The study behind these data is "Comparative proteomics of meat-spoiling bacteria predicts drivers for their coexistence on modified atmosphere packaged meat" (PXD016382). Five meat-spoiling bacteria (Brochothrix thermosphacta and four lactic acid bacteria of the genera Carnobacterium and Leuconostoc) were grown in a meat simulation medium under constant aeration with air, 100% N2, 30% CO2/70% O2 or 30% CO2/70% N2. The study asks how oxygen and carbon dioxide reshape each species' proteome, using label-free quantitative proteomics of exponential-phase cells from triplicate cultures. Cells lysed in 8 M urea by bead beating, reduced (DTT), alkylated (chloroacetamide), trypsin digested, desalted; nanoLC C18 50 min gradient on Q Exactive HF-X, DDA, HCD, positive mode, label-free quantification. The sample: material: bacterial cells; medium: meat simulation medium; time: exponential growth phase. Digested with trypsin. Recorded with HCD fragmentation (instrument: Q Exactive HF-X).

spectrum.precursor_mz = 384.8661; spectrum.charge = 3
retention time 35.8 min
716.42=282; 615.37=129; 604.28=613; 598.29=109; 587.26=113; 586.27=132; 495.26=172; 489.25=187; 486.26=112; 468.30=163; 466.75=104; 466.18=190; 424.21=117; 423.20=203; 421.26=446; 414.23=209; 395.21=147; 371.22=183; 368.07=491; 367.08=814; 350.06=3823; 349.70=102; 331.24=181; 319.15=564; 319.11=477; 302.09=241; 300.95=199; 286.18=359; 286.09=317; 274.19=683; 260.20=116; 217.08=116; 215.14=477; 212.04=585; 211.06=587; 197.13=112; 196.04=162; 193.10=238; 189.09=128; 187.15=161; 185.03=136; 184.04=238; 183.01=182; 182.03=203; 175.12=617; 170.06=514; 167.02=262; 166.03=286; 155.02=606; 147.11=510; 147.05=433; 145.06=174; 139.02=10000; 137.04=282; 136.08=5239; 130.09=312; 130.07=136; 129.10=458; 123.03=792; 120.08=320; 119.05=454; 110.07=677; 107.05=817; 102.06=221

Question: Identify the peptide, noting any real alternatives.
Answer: YGSETFHALK
Posterior probability: 0.99

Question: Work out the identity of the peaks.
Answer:
  136.08 imm. Y
  110.07 imm. H
  147.11 y1
  129.10 y1-H2O
  120.08 imm. F
  130.09 y1-NH3
  716.42 y6
  193.10 a2
  102.06 imm. E
  414.23 y7-H2O++
  331.24 y3
  495.26 y9++
  468.30 y4
  615.37 y5
  260.20 y2
  486.26 y9-H2O++
  466.75 y8++

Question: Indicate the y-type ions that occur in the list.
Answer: y1, y2, y3, y4, y5, y6, y8 and y9.

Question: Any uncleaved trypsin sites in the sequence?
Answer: There are none.

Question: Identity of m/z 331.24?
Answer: At m/z 331.24: y3, corresponding to the last 3 residues (ALK), charge 1+.

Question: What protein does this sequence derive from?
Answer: Enolase (eno, A0AB35G0D6, Leuconostoc gelidum), residues 182 to 191; it is shared, with other genes numbering 1.